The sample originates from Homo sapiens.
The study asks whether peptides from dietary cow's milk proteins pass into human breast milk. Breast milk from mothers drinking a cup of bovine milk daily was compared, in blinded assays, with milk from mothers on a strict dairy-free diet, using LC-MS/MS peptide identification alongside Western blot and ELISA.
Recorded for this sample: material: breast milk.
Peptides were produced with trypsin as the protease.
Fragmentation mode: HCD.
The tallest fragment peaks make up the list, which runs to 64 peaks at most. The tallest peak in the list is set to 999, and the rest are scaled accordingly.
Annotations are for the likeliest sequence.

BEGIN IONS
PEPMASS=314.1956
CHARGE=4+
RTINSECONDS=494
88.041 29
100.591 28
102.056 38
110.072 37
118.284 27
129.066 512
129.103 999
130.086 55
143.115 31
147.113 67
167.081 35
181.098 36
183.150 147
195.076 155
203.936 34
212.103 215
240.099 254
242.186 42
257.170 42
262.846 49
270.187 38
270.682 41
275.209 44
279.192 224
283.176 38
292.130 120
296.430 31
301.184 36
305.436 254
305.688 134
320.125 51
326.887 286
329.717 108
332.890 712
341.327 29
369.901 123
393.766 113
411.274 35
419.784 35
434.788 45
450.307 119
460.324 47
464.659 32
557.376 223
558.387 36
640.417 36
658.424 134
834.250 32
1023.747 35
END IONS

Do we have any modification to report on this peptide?
None.

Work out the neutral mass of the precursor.
A neutral mass of 1252.753 Da follows from (m/z − 1.00728) × 4.

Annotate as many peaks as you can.
102.06 → a1
129.10 → y1-H2O
130.09 → y1-NH3
147.11 → y1
240.10 → b2-H2O
262.85 → y7+++
270.68 → y5-NH3++
275.21 → y2
279.19 → y5++
283.18 → int PGK
329.72 → y6++
332.89 → y9+++
393.77 → y7++
411.27 → int PGKK
450.31 → y8++
460.32 → y4
557.38 → y5
640.42 → y6-H2O
658.42 → y6

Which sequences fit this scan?
- EQPLKTPGKKK: 99%

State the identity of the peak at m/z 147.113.
Peak m/z 147.113 -> y1: the last residue (K), charge 1+.

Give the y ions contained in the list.
y1, y2, y4, y5, y6, y7, y8 and y9.

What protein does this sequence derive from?
Parathyroid hormone-related protein (PTHLH, P12272), residues 116 to 126.